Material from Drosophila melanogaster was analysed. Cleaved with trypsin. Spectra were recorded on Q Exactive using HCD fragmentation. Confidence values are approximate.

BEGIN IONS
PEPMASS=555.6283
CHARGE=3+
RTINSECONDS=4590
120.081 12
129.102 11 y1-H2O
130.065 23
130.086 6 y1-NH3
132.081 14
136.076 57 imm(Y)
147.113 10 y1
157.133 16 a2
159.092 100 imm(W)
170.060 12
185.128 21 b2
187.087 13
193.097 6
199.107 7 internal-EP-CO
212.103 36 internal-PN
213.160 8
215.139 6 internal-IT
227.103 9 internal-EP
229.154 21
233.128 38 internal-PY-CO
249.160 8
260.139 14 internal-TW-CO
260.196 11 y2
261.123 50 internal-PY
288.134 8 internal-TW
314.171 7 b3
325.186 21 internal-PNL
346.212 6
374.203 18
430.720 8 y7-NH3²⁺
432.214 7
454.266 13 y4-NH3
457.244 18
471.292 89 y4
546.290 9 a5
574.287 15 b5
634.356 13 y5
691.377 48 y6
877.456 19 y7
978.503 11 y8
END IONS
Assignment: IAEPYITWGYPNLK (99%)
Theoretical neutral mass: 1663.8610 Da | Backbone bonds with an ion: 10 of 13 | Protein match: Large ribosomal subunit protein uL30 (RpL7, P32100) | Residues: 138-151 | Protein's organism: Drosophila melanogaster | Measured neutral mass: 1663.863 Da | Residues whose order the peaks leave open: I1-A2, P4-Y5, P11-N12